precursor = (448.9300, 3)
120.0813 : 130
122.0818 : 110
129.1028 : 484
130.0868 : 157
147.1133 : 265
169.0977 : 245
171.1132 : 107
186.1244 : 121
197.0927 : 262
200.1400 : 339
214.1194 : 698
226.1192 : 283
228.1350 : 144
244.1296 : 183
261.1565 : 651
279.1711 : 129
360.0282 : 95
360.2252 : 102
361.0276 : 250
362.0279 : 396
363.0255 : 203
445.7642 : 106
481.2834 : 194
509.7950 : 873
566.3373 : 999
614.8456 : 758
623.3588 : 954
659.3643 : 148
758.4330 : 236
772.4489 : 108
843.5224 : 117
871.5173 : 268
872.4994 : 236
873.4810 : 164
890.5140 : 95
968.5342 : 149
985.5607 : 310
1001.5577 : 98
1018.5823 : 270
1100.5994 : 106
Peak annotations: 147.1133 = y1 +K, 890.5140 = y7, 445.7642 = y7++, 481.2834 = y8++ +A, 1018.5823 = y9 +G, 509.7950 = y9++, 566.3373 = y10++ +L, 623.3588 = y11++ +N, 214.1194 = b2 +VN, 758.4330 = b7, 129.1028 = y1-H2O, 130.0868 = y1-NH3, 1001.5577 = y9-NH3, 614.8456 = y11-NH3++, 197.0927 = b2-NH3, 186.1244 = a2, 171.1132 = int LG, 200.1400 = int NL-CO, 228.1350 = int NL, 120.0813 = imm F
Best candidate: VNLGAFRPVFPK (prob. 99%)
Explained intensity: 63%

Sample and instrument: The analysed material came from Homo sapiens. Ion dissociation was performed by HCD.